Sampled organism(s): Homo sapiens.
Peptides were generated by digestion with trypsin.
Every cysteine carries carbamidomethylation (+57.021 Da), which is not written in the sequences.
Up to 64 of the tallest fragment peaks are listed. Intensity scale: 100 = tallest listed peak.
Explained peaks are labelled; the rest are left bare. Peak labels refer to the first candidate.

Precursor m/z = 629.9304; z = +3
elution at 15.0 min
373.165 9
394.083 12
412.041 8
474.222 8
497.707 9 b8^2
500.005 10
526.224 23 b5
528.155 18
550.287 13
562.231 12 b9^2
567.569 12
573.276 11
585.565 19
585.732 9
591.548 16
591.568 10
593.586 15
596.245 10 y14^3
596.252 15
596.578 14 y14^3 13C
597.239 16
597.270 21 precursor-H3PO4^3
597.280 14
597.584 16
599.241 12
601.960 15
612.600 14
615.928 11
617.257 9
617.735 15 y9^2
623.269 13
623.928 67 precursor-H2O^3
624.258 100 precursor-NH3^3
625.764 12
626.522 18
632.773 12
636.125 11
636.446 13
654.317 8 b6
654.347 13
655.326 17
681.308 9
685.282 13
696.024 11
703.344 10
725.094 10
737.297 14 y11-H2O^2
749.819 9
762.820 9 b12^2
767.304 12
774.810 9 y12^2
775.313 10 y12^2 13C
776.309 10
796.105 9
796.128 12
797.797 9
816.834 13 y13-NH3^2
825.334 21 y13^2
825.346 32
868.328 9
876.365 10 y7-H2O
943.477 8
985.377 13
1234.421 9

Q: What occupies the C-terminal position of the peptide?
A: Lysine (K).

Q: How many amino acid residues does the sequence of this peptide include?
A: A total of 15 residues.

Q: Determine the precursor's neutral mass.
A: Neutral mass: 1886.769 Da; formula: (m/z − 1.00728) × 3.

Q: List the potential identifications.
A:
1. THTGEKPY[Phospho]ECIQCGK: highly likely, 95%